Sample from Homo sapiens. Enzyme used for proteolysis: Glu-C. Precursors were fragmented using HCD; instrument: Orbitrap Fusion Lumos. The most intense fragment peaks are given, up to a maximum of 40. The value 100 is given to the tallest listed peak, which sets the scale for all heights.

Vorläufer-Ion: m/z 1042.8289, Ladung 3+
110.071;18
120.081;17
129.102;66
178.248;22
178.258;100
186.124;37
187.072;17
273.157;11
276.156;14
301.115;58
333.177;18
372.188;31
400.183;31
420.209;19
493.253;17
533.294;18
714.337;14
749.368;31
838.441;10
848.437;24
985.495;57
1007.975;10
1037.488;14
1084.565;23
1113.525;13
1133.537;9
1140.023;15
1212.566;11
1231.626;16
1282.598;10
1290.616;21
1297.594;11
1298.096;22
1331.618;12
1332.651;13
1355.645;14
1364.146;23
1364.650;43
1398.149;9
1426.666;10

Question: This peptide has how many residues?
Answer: It contains 28 residues.

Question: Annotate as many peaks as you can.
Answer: y2+ = 276.16; y3+ = 333.18; y4+ = 420.21; y5+ = 533.29; y7+ = 749.37; y8+ = 848.44; y9+ = 985.50; y9++ = 493.25; y10+ = 1084.57; y11+ = 1231.63; y21++ = 1212.57; y23++ = 1290.62; y24++ = 1364.15; b2+ = 187.07; b3+ = 301.12; b4+ = 400.18; b10+ = 1113.53; b12+ = 1331.62; b20++ = 1140.02; b23++ = 1297.59; y24-NH3++ = 1355.65; a4+ = 372.19; internal GK = 186.12; internal SGK = 273.16; immonium H = 110.07; immonium F = 120.08; b23++ M+1 = 1298.10; y24++ M+1 = 1364.65

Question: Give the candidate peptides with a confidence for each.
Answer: GENVFGVC(+57.02)HIFASFNDTFVHVTDLSGKE, probability 0.99

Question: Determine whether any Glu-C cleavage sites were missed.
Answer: The missed-cleavage count is 1, with no cut after E2.